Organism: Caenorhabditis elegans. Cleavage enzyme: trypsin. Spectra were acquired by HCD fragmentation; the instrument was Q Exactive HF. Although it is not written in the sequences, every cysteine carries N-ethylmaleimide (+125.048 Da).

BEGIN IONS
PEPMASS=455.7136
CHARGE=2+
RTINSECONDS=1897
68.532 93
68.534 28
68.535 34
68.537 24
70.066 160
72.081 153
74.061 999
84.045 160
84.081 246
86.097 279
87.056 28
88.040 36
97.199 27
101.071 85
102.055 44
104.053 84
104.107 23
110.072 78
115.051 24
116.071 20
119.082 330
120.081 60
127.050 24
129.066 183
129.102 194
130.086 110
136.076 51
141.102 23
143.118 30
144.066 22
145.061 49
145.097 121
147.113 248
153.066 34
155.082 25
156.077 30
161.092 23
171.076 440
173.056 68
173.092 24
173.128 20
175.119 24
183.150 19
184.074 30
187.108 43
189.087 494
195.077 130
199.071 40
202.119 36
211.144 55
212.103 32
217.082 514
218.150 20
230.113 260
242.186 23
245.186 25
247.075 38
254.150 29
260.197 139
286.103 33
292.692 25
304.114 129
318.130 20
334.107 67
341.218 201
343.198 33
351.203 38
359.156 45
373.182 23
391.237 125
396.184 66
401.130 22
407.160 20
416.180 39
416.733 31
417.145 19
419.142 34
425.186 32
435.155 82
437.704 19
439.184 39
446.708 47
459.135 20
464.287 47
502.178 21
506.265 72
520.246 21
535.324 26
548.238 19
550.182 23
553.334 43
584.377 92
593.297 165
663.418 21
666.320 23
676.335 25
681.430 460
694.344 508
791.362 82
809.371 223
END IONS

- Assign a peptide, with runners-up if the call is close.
  TDTSDMLK (prob. 99%)

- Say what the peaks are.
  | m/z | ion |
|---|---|
| 147.113 | y1 +K |
| 260.197 | y2 +L |
| 391.237 | y3 +M |
| 506.265 | y4 +D |
| 593.297 | y5 +S |
| 694.344 | y6 +T |
| 809.371 | y7 +D |
| 217.082 | b2 +TD |
| 318.130 | b3 +T |
| 129.102 | y1-18 |
| 130.086 | y1-17 |
| 242.186 | y2-18 |
| 676.335 | y6-18 |
| 791.362 | y7-18 |
| 396.184 | y7-18^2+ |
| 199.071 | b2-18 |
| 502.178 | b5-18 |
| 74.061 | a1 |
| 189.087 | a2 |
| 446.708 | prec-18^2+ |
| 247.075 | int. DM |
| 286.103 | int. DTS-18 |
| 304.114 | int. DTS |
| 334.107 | int. SDM |
| 419.142 | int. DTSD |
| 435.155 | int. TSDM |
| 84.081 | Imm-K-17 |
| 86.097 | Imm-L/I |
| 88.040 | Imm-D |
| 104.053 | Imm-M |

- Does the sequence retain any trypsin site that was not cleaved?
  No missed cleavages.

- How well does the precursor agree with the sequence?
  Computed m/z 455.7130, giving +1.4 ppm error.